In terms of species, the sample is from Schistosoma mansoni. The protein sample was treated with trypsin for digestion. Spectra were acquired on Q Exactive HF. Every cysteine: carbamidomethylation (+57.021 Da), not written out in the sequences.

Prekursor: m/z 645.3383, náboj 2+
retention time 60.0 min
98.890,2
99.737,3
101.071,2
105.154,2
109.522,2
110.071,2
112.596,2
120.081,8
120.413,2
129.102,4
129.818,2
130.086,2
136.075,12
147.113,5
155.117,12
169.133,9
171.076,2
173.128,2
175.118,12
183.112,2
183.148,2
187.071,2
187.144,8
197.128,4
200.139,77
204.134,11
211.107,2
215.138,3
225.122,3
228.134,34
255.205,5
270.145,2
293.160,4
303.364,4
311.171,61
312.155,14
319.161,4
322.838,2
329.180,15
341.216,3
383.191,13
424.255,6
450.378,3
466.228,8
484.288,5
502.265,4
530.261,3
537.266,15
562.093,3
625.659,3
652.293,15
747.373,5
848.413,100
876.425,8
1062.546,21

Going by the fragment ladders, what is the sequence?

The neutral mass calculated from the precursor m/z 645.3383 and charge 2+ is 1288.662 Da.

y ions in order from the C-terminus, measured from water plus a proton (19.018):
y1 147.113: +128.095 = K
y2 204.134: +57.021 = G
y3 319.161: +115.027 = D
y4 466.228: +147.067 = F
y5 537.266: +71.038 = A
y6 652.293: +115.027 = D
y8 848.413: +196.120 = a gap, perhaps P + V
y10 1062.546: +214.133 = a gap, perhaps L/I + T
Subtracting the last y ion from MH+: 227.12 = a gap, perhaps A + R, or L/I + N, or Q + V

The b ions, taken from the N-terminus, build up from a proton (1.007):
b2 228.134: +227.127 = a gap, perhaps A + R, or L/I + N, or Q + V
b3 329.180: +101.046 = T

b 329.180 plus y 848.413 differs from the neutral mass plus two protons by 113.08 = L/I

Together the steps give <227.127>TL<196.120>DAFDGK, with each open stretch written as its mass. L = Leu or Ile.

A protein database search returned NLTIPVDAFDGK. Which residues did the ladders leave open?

NL accounts for the 227.127 gap (calc. 227.127).
PV accounts for the 196.120 gap (calc. 196.121).
Total: 1288.666 Da calculated, 1288.662 Da from the precursor.

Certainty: near certain
Interpreted peaks: immonium F at 120.081, y1-H2O at 129.102, y1-NH3 at 130.086, y1 at 147.113, internal PV-CO at 169.133, internal DA at 187.071, internal LT-CO at 187.144, internal PV at 197.128, a2 at 200.139, y2 at 204.134, b2-NH3 at 211.107, internal LT at 215.138, b2 at 228.134, b3-H2O at 311.171, b3-NH3 at 312.155, y3 at 319.161, b3 at 329.180, internal PVDA at 383.191, b4-H2O at 424.255, y4 at 466.228, internal PVDAF at 530.261, y5 at 537.266, y6 at 652.293, y8 at 848.413, y10 at 1062.546